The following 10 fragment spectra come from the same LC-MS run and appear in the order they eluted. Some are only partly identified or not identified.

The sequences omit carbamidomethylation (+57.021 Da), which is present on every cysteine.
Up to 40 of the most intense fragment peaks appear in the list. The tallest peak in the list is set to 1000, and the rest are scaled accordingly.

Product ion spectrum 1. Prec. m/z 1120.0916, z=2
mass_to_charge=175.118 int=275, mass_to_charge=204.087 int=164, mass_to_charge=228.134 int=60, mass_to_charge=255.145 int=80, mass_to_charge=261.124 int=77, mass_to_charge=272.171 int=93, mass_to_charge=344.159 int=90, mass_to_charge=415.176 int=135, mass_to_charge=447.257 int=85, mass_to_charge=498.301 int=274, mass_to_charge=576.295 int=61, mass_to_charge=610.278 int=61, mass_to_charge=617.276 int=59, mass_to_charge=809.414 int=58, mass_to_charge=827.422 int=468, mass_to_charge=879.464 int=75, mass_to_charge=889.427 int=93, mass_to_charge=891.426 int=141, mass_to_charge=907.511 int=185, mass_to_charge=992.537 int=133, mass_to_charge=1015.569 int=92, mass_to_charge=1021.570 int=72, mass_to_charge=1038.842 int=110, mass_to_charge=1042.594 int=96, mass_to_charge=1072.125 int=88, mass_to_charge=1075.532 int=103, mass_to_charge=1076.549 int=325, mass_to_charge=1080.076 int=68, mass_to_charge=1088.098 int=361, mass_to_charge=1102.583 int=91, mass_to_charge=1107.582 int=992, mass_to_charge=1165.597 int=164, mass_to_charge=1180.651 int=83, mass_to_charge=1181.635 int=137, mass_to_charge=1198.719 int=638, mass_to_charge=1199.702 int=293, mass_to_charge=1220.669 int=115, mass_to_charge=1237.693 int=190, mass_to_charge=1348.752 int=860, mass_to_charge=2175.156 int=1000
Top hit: VELRPPTQADLKPAM[+15.9949]EQATK, probability 90%
Calculated mass: 2238.1678 Da; Protein match: ATP synthase subunit g (G4V9I3); Position in protein: 36-55; Stretches of unproven order: V1-R4, P5-A9, P13-M15, Q17-K20
Fragment matches: 447.26 [y4]; 498.30 [b4]; 576.30 [y5]; 610.28 [int PPTQAD]; 827.42 [y8-CH4SO]; 891.43 [y8]; 992.54 [b9]; 1107.58 [b10]; 1220.67 [b11]; 1348.75 [b12]

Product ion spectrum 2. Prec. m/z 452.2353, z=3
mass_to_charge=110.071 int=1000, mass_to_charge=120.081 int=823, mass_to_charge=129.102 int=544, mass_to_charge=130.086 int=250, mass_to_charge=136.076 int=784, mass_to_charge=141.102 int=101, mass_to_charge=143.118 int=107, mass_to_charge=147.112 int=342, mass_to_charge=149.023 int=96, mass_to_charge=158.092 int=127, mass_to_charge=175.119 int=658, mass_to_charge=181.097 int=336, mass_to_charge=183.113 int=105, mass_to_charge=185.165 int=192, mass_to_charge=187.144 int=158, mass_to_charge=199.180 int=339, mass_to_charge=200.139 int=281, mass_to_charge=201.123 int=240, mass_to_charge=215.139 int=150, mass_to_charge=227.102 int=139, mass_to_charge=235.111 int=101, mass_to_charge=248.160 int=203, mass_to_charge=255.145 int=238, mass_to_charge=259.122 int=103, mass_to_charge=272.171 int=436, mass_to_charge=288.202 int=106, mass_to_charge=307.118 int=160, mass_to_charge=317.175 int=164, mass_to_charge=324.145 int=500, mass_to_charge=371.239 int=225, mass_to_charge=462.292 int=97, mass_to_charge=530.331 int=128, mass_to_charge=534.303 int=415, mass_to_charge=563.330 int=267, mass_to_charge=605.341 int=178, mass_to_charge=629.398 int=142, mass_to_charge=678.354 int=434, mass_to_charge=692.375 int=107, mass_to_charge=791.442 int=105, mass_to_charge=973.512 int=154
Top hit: WHPEISAYVPR, probability 99%
Calculated mass: 1353.6830 Da; Protein match: Rac GTPase (Rac, Q8I898); Position in protein: 97-107; Stretches of unproven order: W1-H2, P3-I5
Fragment matches: 110.07 [H immonium]; 136.08 [Y immonium]; 158.09 [y1-NH3]; 175.12 [y1]; 183.11 [int IS-H2O]; 201.12 [int IS]; 227.10 [int PE]; 255.15 [y2-NH3]; 272.17 [y2]; 324.15 [b2]; 371.24 [y3]; 534.30 [y4]; 605.34 [y5]; 692.38 [y6]

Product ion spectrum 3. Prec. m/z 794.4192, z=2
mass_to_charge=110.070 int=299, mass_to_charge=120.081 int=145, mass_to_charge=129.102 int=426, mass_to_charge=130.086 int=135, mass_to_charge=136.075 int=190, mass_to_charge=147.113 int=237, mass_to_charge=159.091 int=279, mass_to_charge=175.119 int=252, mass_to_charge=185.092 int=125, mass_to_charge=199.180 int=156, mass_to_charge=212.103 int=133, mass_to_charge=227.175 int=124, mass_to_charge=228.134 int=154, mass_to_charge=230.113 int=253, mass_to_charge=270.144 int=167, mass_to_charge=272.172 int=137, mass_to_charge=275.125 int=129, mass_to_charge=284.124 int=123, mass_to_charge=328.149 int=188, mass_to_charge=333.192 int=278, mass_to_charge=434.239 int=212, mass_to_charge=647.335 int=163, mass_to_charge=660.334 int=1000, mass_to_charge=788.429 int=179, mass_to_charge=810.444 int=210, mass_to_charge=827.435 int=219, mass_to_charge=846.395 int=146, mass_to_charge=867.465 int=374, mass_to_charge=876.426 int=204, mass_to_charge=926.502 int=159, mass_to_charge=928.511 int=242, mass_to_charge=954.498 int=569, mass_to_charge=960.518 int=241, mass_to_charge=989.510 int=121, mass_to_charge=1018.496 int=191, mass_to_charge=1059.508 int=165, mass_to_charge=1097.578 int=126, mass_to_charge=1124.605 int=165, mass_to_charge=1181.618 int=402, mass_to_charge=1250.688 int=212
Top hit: TAGLGGLSGPEAALAM[+15.9949]R, probability 60% or TVMKPGWDILNWK, probability 15% or other, probability 25%
The evidence is split between these peptides.
Fragment matches under the best match: 175.12 [y1]; 212.10 [b3-H2O]; 230.11 [b3]; 810.44 [y8-CH4SO]; 867.47 [y9-CH4SO]; 954.50 [y10-CH4SO]; 1018.50 [y10]; 1124.61 [y12-CH4SO]

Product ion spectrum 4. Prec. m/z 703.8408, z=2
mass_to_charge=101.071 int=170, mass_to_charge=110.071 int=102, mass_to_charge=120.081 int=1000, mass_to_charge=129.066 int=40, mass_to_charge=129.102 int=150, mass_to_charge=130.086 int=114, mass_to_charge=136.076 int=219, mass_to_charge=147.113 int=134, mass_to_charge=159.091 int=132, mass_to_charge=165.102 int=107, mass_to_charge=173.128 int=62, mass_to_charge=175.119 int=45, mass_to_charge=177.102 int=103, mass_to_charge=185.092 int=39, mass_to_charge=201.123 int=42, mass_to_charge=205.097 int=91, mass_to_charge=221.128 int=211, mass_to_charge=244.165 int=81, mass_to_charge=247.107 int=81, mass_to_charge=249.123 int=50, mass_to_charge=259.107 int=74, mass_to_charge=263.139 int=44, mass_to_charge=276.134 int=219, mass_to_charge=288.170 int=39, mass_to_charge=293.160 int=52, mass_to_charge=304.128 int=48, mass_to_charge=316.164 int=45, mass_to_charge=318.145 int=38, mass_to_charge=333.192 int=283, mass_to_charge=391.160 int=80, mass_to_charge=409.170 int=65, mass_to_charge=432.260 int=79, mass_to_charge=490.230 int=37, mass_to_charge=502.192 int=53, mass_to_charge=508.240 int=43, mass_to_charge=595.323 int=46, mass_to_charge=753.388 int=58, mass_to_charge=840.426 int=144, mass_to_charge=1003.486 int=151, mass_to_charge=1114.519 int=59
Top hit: AGFQYSGTYVWK, probability 99%
Calculated mass: 1405.6667 Da; Protein match: Glucose-6-phosphate 1-dehydrogenase (A0A5K4F9P4); Position in protein: 500-511; Stretches of unproven order: A1-G2, G7-T8
Fragment matches: 101.07 [a2]; 120.08 [F immonium]; 129.07 [b2]; 129.10 [y1-H2O]; 130.09 [y1-NH3]; 136.08 [Y immonium]; 147.11 [y1]; 159.09 [W immonium]; 177.10 [int GF-CO]; 205.10 [int GF]; 263.14 [int YV]; 276.13 [b3]; 316.16 [y2-NH3]; 333.19 [y2]; 409.17 [int YSGT]; 432.26 [y3]; 595.32 [y4]; 753.39 [y6]; 840.43 [y7]; 1003.49 [y8]; 1114.52 [y9-NH3]

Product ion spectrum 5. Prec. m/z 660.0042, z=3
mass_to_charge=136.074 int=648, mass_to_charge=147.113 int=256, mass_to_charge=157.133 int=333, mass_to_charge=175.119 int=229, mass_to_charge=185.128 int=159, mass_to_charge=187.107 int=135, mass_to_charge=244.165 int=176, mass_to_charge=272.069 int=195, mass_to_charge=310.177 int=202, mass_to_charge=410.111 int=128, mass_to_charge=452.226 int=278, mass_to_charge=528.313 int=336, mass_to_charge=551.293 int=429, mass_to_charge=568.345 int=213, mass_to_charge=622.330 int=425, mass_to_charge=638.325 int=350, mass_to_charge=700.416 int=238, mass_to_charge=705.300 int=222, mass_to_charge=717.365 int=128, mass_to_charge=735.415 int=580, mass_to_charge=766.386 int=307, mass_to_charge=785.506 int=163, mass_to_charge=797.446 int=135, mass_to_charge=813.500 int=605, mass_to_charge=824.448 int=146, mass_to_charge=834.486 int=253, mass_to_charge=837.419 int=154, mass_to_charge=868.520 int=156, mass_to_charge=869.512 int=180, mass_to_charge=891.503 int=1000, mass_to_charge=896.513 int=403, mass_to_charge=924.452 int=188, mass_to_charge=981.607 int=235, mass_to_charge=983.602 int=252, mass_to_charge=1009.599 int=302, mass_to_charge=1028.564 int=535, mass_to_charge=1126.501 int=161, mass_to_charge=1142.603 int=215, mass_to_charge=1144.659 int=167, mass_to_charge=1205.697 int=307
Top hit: QCSSFLLNHGVLAVGYGR, probability 99%
Calculated mass: 1976.9891 Da; Stretches of unproven order: Q1-L7, G15-G17
Fragment matches: 136.07 [Y immonium]; 157.13 [int LA-CO]; 175.12 [y1]; 185.13 [int LA]; 272.07 [b2-NH3]; 452.23 [y4]; 551.29 [y5]; 622.33 [y6]; 705.30 [b6-H2O]; 735.42 [y7]; 834.49 [y8]; 891.50 [y9]; 1028.56 [y10]; 1126.50 [b10-H2O]; 1142.60 [y11]

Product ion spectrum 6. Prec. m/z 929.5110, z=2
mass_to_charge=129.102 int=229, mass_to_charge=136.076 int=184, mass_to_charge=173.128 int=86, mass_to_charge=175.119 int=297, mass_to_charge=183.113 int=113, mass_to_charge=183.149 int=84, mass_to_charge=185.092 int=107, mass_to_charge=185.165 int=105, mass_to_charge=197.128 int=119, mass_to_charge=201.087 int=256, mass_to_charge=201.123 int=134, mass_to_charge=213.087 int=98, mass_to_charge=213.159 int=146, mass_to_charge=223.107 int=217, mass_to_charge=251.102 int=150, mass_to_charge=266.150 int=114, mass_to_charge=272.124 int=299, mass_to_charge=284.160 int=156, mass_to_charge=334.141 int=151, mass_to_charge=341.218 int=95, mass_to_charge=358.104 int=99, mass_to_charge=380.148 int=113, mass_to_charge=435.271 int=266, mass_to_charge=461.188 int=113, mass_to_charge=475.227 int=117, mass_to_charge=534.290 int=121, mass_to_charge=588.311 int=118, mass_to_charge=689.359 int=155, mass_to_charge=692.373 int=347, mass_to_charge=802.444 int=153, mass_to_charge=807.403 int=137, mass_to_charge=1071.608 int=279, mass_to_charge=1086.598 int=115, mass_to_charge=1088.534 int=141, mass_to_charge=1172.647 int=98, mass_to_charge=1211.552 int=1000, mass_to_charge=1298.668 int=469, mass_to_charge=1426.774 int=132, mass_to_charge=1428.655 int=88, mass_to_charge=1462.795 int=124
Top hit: AEAISTLTPVILDTNTAK, probability 90%
Calculated mass: 1857.0095 Da; Stretches of unproven order: A1-E2, I4-L7, P9-D13, T14-K18
Fragment matches: 129.10 [y1-H2O]; 201.09 [b2]; 201.12 [y2-NH3]; 272.12 [b3]; 534.29 [y5]; 1071.61 [y10]; 1172.65 [y11]
Further peaks fit a co-eluting peptide: VTTESEPCFDAADFIR/2 at m/z 929.42, with 175.12 [y1]; 435.27 [y3]; 692.37 [y6]; 807.40 [y7]; 1211.55 [y10]

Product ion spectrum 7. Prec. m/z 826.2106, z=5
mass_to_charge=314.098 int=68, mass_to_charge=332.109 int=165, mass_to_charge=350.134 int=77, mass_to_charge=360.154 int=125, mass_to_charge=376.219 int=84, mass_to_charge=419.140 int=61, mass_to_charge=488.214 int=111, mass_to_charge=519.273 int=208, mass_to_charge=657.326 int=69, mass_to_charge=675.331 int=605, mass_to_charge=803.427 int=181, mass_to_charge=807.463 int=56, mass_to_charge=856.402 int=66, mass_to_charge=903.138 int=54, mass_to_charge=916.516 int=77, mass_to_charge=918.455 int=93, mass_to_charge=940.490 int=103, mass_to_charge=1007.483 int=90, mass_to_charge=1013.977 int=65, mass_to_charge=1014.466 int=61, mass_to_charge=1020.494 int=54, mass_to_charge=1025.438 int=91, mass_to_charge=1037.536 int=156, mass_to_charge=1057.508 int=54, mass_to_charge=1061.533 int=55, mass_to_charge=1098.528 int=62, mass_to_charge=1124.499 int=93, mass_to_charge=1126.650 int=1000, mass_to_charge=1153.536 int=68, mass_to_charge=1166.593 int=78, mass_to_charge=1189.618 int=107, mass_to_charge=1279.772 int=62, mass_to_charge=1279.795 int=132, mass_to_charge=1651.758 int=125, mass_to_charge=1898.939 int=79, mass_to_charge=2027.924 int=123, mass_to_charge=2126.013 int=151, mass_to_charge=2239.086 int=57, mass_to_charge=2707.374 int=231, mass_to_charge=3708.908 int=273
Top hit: SDESPFDQWTVKPSPEHDSFQVIESKPLLKPSDTAGK, probability 60% or other, probability 40%
Fragment matches: 314.10 [b3-H2O]; 332.11 [b3]; 350.13 [int DSF]; 360.15 [int PFD]; 376.22 [y4]; 419.14 [b4]; 488.21 [int PFDQ]; 657.33 [y7-H2O]; 675.33 [y7]; 803.43 [y8]; 903.14 [y25(3+)]; 916.52 [y9]; 1126.65 [y11]; 2707.37 [y25]; 3708.91 [y33]

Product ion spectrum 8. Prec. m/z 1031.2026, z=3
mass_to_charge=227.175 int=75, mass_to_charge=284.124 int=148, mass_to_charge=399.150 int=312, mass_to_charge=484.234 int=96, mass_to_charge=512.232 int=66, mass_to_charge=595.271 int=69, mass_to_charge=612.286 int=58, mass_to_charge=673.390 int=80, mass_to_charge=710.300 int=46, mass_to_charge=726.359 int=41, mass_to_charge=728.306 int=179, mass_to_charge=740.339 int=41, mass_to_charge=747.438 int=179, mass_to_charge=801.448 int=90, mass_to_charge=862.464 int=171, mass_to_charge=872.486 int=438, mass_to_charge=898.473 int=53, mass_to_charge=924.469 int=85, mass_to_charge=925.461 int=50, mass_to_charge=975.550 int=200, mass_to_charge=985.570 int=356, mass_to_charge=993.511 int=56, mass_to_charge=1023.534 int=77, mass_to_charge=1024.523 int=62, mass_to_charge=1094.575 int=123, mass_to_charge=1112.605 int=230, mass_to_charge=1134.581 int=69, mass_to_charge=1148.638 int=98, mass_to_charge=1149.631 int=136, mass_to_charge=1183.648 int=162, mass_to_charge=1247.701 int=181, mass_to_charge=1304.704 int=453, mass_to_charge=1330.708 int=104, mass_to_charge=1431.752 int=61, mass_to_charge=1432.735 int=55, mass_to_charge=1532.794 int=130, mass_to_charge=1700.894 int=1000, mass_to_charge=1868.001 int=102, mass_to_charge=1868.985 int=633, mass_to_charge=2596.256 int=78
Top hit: LLLSNGANPGLTTDDGFTPLAVALQQGHDR, probability 90%
Calculated mass: 3090.5734 Da; Stretches of unproven order: L3-T18, P19-L20, A23-L24, G27-R30
Fragment matches: 227.18 [b2]; 484.23 [y4]; 612.29 [y5]; 740.34 [y6]; 862.46 [b9-H2O]; 924.47 [y8]; 993.51 [y29(3+)]; 1023.53 [y9]; 1094.58 [y10]; 1304.70 [y12]

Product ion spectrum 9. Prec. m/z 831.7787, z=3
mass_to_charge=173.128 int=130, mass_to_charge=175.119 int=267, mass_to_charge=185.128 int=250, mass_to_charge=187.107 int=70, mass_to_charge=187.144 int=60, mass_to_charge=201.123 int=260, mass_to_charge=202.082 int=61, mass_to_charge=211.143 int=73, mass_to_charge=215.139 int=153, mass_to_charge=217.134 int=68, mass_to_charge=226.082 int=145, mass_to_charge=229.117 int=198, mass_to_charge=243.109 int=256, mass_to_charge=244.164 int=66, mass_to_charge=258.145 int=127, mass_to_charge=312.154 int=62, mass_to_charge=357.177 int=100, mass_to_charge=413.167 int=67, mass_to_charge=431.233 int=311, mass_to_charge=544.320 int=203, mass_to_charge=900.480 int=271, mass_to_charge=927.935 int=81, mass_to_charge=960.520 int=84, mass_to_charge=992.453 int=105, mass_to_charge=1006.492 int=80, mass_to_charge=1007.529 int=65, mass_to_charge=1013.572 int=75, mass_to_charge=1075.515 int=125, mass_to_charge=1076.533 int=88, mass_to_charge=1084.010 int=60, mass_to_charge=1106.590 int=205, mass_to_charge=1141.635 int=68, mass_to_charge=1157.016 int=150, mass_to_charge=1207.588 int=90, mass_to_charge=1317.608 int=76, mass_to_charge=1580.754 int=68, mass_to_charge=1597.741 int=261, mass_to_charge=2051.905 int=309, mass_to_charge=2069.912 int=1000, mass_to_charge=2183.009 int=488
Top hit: NQAPDGLTLLSELQLDQLLGQAR, probability 90%
Calculated mass: 2492.3235 Da; Protein match: Signal recognition particle subunit SRP68 (G4VPU6); Position in protein: 220-242; Stretches of unproven order: N1-Q2, A3-L13, L15-L18, G20-A22
Fragment matches: 175.12 [y1]; 226.08 [b2-NH3]; 243.11 [b2]; 357.18 [int QLD]; 431.23 [y4]; 544.32 [y5]; 1013.57 [y9]; 1141.64 [y10]

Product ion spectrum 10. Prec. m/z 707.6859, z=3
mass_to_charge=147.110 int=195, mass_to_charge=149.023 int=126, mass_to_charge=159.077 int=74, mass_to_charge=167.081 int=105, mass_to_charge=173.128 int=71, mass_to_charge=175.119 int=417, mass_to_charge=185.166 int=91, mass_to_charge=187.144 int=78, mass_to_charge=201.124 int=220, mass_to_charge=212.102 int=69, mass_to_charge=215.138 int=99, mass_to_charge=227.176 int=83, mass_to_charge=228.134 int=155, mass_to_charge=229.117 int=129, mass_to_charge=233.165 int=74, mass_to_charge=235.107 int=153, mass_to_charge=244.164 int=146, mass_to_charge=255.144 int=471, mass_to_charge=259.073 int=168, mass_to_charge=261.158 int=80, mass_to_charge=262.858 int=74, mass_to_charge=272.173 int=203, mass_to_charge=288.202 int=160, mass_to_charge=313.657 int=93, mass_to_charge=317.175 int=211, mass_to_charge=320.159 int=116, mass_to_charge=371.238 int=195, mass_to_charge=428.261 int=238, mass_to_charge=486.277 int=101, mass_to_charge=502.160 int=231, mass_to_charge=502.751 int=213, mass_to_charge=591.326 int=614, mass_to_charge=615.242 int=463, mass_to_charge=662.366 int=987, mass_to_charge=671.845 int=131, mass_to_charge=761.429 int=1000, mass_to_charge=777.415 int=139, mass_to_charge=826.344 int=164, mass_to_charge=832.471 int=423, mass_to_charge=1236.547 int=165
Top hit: [-17.0265]-QM[+15.9949]ENIQTFLNAAVAYGVPR, probability 99%
Calculated mass: 2120.0361 Da; Protein match: Calponin (G4LUS0); Position in protein: 95-113; Stretches of unproven order: Q1-M2, E3-N4, Q6-A11
Fragment matches: 175.12 [y1]; 228.13 [int NI]; 233.17 [int FL-CO]; 235.11 [int AY]; 255.14 [y2-NH3]; 259.07 [b2]; 261.16 [int FL]; 272.17 [y2]; 320.16 [int YGV]; 371.24 [y3]; 428.26 [y4]; 502.16 [b4]; 591.33 [y5]; 615.24 [b5]; 662.37 [y6]; 761.43 [y7]; 826.34 [b7-H2O]; 832.47 [y8]

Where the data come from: Species of origin: Schistosoma mansoni. Experimental condition: material: male posterior third (back end); time: adult, 45 days after mouse infection; sex: male. The proteins underwent trypsin digestion.